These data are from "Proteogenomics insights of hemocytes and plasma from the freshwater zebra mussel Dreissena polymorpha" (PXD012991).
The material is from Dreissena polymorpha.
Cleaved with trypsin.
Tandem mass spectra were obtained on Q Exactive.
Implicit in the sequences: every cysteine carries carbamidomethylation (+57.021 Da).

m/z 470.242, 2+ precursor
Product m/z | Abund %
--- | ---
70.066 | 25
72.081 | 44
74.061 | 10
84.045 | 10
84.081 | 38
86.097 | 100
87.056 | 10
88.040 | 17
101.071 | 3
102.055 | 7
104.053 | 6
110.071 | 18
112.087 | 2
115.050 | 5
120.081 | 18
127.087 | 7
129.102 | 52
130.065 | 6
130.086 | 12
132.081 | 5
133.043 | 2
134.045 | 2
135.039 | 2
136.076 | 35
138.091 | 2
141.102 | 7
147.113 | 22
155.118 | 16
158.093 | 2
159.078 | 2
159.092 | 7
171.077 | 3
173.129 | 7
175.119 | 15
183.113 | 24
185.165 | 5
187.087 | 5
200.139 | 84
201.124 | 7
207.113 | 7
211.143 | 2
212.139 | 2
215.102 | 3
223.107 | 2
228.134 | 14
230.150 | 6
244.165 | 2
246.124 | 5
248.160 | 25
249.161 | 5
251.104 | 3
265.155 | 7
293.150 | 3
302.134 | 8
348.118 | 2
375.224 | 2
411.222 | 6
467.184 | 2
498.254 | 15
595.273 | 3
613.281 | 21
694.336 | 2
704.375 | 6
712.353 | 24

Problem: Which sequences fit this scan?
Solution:
1. NLVDSYTK | 99%

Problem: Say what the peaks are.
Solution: immonium V (72.081) | immonium T (74.061) | immonium K-NH3 (84.081) | immonium L/I (86.097) | a1 (87.056) | immonium D (88.040) | y1-H2O (129.102) | y1-NH3 (130.086) | immonium Y (136.076) | y1 (147.113) | a2 (200.139) | VD internal (215.102) | SY-CO internal (223.107) | b2 (228.134) | y2-H2O (230.150) | y2 (248.160) | SY internal (251.104) | VDS internal (302.134) | y3 (411.222) | y4 (498.254) | y5-H2O (595.273) | y5 (613.281) | y6-H2O (694.336) | y6 (712.353)

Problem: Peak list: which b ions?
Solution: b2.